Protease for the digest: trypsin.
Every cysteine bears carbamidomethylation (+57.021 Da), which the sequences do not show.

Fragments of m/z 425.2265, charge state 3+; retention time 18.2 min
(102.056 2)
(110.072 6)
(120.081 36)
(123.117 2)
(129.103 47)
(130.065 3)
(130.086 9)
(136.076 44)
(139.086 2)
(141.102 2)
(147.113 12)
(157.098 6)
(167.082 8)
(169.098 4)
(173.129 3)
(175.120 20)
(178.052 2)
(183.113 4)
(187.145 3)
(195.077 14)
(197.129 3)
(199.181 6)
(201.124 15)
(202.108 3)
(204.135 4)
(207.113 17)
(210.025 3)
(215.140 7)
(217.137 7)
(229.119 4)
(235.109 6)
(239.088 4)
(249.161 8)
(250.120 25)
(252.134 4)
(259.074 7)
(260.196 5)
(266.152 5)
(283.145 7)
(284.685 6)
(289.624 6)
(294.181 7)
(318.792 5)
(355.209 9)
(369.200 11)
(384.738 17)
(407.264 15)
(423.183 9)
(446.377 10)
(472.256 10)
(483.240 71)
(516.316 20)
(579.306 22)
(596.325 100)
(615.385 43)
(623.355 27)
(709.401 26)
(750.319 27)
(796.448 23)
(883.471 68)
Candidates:
1. NYLSSILNHGR (99%)
Modified residues: none | Calculated mass: 1272.6575 Da | Intensity explained: 50% | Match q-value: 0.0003 | Observed mass: 1272.658 Da | Order not fixed by the main ion series: N1-L3, H9-G10
Fragment ions:
(102.056 2) <n/a>
(110.072 6) <imm(H)>
(120.081 36) <n/a>
(123.117 2) <n/a>
(129.103 47) <n/a>
(130.065 3) <n/a>
(130.086 9) <n/a>
(136.076 44) <imm(Y)>
(139.086 2) <n/a>
(141.102 2) <n/a>
(147.113 12) <n/a>
(157.098 6) <n/a>
(167.082 8) <n/a>
(169.098 4) <n/a>
(173.129 3) <internal LS-CO>
(175.120 20) <y1>
(178.052 2) <n/a>
(183.113 4) <internal LS-H2O>
(187.145 3) <n/a>
(195.077 14) <n/a>
(197.129 3) <n/a>
(199.181 6) <n/a>
(201.124 15) <internal LS>
(202.108 3) <n/a>
(204.135 4) <n/a>
(207.113 17) <n/a>
(210.025 3) <n/a>
(215.140 7) <n/a>
(217.137 7) <n/a>
(229.119 4) <n/a>
(235.109 6) <n/a>
(239.088 4) <n/a>
(249.161 8) <n/a>
(250.120 25) <a2>
(252.134 4) <n/a>
(259.074 7) <n/a>
(260.196 5) <n/a>
(266.152 5) <n/a>
(283.145 7) <n/a>
(284.685 6) <n/a>
(289.624 6) <n/a>
(294.181 7) <n/a>
(318.792 5) <n/a>
(355.209 9) <y6++>
(369.200 11) <y3>
(384.738 17) <n/a>
(407.264 15) <n/a>
(423.183 9) <n/a>
(446.377 10) <n/a>
(472.256 10) <n/a>
(483.240 71) <y4>
(516.316 20) <n/a>
(579.306 22) <y5-NH3>
(596.325 100) <y5>
(615.385 43) <n/a>
(623.355 27) <n/a>
(709.401 26) <y6>
(750.319 27) <n/a>
(796.448 23) <y7>
(883.471 68) <y8>